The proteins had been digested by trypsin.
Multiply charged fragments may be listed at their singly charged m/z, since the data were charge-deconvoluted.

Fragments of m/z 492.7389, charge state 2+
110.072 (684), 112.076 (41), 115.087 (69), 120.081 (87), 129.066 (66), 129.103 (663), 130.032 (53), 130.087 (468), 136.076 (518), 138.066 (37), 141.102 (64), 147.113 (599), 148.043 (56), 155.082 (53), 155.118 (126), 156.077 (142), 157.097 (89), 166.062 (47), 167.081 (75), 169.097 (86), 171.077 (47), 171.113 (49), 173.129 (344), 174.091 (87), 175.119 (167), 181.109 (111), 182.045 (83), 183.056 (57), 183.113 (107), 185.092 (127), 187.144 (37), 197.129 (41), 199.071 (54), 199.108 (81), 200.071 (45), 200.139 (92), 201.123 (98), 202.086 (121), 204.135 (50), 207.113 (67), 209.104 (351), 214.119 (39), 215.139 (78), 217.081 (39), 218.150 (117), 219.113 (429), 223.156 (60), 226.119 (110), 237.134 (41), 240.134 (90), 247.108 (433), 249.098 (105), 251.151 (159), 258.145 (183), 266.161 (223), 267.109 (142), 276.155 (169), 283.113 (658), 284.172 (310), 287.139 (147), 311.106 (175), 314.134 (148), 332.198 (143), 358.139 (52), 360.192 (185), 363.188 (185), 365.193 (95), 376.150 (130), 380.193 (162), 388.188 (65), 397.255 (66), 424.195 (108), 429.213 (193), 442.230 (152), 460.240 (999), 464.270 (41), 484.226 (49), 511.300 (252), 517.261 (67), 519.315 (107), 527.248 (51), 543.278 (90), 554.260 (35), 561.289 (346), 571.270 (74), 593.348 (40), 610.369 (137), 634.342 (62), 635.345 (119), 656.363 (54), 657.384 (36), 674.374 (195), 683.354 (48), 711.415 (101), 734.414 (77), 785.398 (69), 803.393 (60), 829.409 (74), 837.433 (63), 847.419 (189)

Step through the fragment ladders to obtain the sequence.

Converting the precursor at m/z 492.7389 (2+) to neutral mass gives 983.463 Da.

Beginning at water plus a proton (19.018), read the y ions from the C-terminus:
y1 147.113: +128.095 = K
y2 276.155: +129.042 = E
y3 363.188: +87.033 = S
y4 460.240: +97.052 = P
y5 561.289: +101.049 = T
y6 674.374: +113.085 = L/I
y7 837.433: +163.059 = Y
Gap from the last y ion to MH+: 147.04 = M(+15.99)

b ions in order from the N-terminus, measured from a proton (1.007):
b2 311.106: +310.099 = a gap that could be M(+15.99) + Y
b3 424.195: +113.089 = L/I

Match: M[Oxidation]YLTPSEK, calculated mass 983.463 Da. The masses do not tell L from I, so that choice is not read from the ladders.

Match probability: 99%
Fragment ions:
m/z 129.103: y1-H2O
m/z 130.087: y1-NH3
m/z 136.076: imm Y
m/z 147.113: y1
m/z 247.108: b2-CH4SO
m/z 258.145: y2-H2O
m/z 276.155: y2
m/z 283.113: a2
m/z 311.106: b2
m/z 314.134: int. PSE
m/z 360.192: b3-CH4SO
m/z 363.188: y3
m/z 424.195: b3
m/z 442.230: y4-H2O
m/z 460.240: y4
m/z 484.226: p-NH3++
m/z 543.278: y5-H2O
m/z 561.289: y5
m/z 656.363: y6-H2O
m/z 674.374: y6
m/z 837.433: y7